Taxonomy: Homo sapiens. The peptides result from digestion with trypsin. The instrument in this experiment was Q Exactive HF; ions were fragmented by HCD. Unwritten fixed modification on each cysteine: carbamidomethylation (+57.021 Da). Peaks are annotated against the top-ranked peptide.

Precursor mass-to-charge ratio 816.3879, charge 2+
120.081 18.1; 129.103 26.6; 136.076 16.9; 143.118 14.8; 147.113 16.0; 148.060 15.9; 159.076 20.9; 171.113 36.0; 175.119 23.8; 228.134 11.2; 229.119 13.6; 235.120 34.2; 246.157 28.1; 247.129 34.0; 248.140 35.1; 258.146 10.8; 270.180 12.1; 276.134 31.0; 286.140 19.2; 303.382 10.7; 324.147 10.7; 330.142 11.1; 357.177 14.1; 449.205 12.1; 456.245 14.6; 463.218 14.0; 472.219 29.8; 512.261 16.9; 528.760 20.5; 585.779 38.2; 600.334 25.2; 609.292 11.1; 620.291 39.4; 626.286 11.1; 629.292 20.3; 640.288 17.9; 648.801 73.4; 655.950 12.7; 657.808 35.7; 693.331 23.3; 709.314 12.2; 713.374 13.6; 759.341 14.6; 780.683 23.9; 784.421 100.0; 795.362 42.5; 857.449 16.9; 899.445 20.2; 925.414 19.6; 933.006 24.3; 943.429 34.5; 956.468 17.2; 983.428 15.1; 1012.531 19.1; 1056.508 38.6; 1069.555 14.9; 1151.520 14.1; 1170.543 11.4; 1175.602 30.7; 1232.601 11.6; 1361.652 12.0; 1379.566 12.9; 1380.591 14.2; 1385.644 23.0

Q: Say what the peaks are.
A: 148.060 (y_1), 228.134 (int(GAV)), 229.119 (y_2-18), 235.120 (b_2), 247.129 (y_2), 330.142 (int(NSGA)), 357.177 (y_4-18), 463.218 (b_8-18^2), 472.219 (b_8^2), 528.760 (b_9^2), 585.779 (b_10^2), 620.291 (b_11-18^2), 629.292 (b_11^2), 648.801 (b_12-18^2), 657.808 (b_12^2), 693.331 (b_13^2), 713.374 (b_6), 925.414 (b_8-18), 943.429 (b_8), 1056.508 (b_9), 1170.543 (b_10), 1385.644 (b_13)

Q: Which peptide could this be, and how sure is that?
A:
1. HPHDIIDDINSGAVE, 99%

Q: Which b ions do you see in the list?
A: b2, b6, b8, b9, b10, b11, b12 and b13.